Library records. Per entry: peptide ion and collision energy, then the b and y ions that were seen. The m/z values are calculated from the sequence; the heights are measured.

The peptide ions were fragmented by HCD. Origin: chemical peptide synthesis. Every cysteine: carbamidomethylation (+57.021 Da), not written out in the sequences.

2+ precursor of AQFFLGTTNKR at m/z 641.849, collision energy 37
175.119  0.32 = y1, 200.103  1.00 = b2, 303.214  0.06 = y2, 338.690  0.03 = y6²⁺, 347.171  0.33 = b3, 395.233  0.06 = y7²⁺, 417.257  0.04 = y3, 468.767  0.04 = y8²⁺,
518.305  0.08 = y4, 542.301  0.02 = y9²⁺, 619.352  0.12 = y5, 676.374  0.96 = y6, 789.458  0.70 = y7, 936.526  0.52 = y8, 1083.595  0.52 = y9

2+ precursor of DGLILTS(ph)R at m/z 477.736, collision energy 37
173.056  0.33 = b2, 175.119  0.40 = y1, 286.140  1.00 = b3, 342.117  0.03 = y2, 399.224  0.06 = b4, 443.165  0.04 = y3, 556.249  0.29 = y4, 669.333  0.18 = y5

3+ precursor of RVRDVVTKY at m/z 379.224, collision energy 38
182.081  0.35 = y1, 206.643  0.06 = b3²⁺, 256.177  0.03 = b2, 264.156  1.00 = b4²⁺, 310.176  0.06 = y2, 313.690  0.24 = b5²⁺, 363.224  0.16 = b6²⁺, 411.224  0.01 = y3,
412.278  0.02 = b3, 413.748  0.09 = b7²⁺, 477.796  0.10 = b8²⁺, 527.305  0.03 = b4, 626.373  0.04 = b5, 725.442  0.02 = b6, 826.489  0.02 = b7

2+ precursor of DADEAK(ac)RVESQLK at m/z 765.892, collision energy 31
147.113  0.61 = y1, 187.071  0.13 = b2, 260.197  0.53 = y2, 302.098  0.20 = b3, 388.255  0.06 = y3, 431.141  0.13 = b4, 475.287  0.53 = y4, 502.178  0.06 = b5,
528.751  0.15 = b9²⁺, 550.825  0.25 = y9²⁺, 604.330  0.14 = y5, 615.346  0.91 = y10²⁺, 672.284  0.07 = b6, 672.859  0.25 = y11²⁺, 703.398  0.14 = y6, 708.378  0.71 = y12²⁺,
828.385  0.20 = b7, 859.500  0.12 = y7, 927.453  0.24 = b8, 1029.605  0.07 = y8, 1056.496  0.78 = b9, 1100.642  0.17 = y9, 1143.528  0.30 = b10, 1271.586  1.00 = b11,
1384.670  0.64 = b12

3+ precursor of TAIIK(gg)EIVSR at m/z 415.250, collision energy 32
173.092  0.60 = b2, 175.119  0.21 = y1, 181.113  0.01 = y3²⁺, 262.151  0.42 = y2, 286.176  0.27 = b3, 361.219  1.00 = y3, 385.724  0.01 = b6²⁺, 399.260  0.05 = b4,
423.246  0.21 = y6²⁺, 442.266  0.04 = b7²⁺, 474.303  0.68 = y4, 479.788  0.29 = y7²⁺, 536.330  0.04 = y8²⁺, 603.346  0.94 = y5, 641.398  0.01 = b5, 770.441  0.06 = b6,
845.484  0.57 = y6, 958.568  0.14 = y7